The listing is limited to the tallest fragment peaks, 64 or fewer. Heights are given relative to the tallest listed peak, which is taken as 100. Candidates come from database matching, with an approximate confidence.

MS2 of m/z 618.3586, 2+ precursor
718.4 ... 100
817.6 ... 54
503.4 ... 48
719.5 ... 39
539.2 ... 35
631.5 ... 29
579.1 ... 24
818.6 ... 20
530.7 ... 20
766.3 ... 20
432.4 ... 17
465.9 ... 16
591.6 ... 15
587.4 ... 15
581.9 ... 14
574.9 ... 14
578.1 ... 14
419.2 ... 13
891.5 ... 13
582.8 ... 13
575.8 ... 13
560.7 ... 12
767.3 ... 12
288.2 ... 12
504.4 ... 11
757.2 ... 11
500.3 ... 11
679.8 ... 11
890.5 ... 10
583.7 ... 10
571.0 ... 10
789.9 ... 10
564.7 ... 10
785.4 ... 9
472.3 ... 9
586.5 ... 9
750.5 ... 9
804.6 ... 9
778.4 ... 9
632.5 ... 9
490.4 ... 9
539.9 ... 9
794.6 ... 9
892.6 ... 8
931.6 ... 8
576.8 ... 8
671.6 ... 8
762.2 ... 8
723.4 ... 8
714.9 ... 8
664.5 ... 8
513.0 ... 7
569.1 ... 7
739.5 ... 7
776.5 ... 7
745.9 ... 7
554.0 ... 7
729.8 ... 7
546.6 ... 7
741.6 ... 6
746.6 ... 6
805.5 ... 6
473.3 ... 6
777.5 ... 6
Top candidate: GTFLVSKAVASR (99%)
Chemical formula: C55H94N16O16; Theoretical neutral mass: 1234.7034 Da; Backbone bonds with an ion: 7 of 11; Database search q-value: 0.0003
Peak identities:
718.4 ... 100 <y7>
817.6 ... 54 <y8>
503.4 ... 48 <y5>
719.5 ... 39 <y7 13C>
539.2 ... 35 <y10^2>
631.5 ... 29 <y6>
579.1 ... 24 <n/a>
818.6 ... 20 <y8 13C>
530.7 ... 20 <n/a>
766.3 ... 20 <n/a>
432.4 ... 17 <y4>
465.9 ... 16 <y9^2>
591.6 ... 15 <n/a>
587.4 ... 15 <b6-18>
581.9 ... 14 <n/a>
574.9 ... 14 <n/a>
578.1 ... 14 <n/a>
419.2 ... 13 <b4>
891.5 ... 13 <n/a>
582.8 ... 13 <n/a>
575.8 ... 13 <n/a>
560.7 ... 12 <n/a>
767.3 ... 12 <n/a>
288.2 ... 12 <b3-18>
504.4 ... 11 <y5 13C>
757.2 ... 11 <n/a>
500.3 ... 11 <b5-18>
679.8 ... 11 <n/a>
890.5 ... 10 <n/a>
583.7 ... 10 <n/a>
571.0 ... 10 <n/a>
789.9 ... 10 <n/a>
564.7 ... 10 <n/a>
785.4 ... 9 <n/a>
472.3 ... 9 <n/a>
586.5 ... 9 <n/a>
750.5 ... 9 <n/a>
804.6 ... 9 <b8>
778.4 ... 9 <n/a>
632.5 ... 9 <y6 13C>
490.4 ... 9 <a5>
539.9 ... 9 <n/a>
794.6 ... 9 <n/a>
892.6 ... 8 <n/a>
931.6 ... 8 <n/a>
576.8 ... 8 <n/a>
671.6 ... 8 <n/a>
762.2 ... 8 <n/a>
723.4 ... 8 <n/a>
714.9 ... 8 <n/a>
664.5 ... 8 <n/a>
513.0 ... 7 <n/a>
569.1 ... 7 <n/a>
739.5 ... 7 <n/a>
776.5 ... 7 <a8>
745.9 ... 7 <n/a>
554.0 ... 7 <n/a>
729.8 ... 7 <n/a>
546.6 ... 7 <n/a>
741.6 ... 6 <n/a>
746.6 ... 6 <n/a>
805.5 ... 6 <n/a>
473.3 ... 6 <n/a>
777.5 ... 6 <n/a>

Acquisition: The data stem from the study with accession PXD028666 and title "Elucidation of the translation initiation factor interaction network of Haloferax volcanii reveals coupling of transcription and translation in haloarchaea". This one is from Haloferax volcanii. The study maps the protein-protein interaction network of archaeal translation initiation factors and RNA polymerase subunits in Haloferax volcanii. N-terminally His6-tagged baits were overproduced in deletion or wild-type strains, affinity isolated under high salt, and co-isolated proteins identified by LC-MS/MS, with DHFR-overproducing and empty-vector strains as negative controls, in three biological replicates. The sample: material: cytoplasmic extract, nickel affinity eluate; extract: His6-tag co-affinity isolation, tryptic digest. The proteins had been digested by trypsin. Setup: LTQ Orbitrap Velos, CID. Fragment tolerance: 0.5 m/z.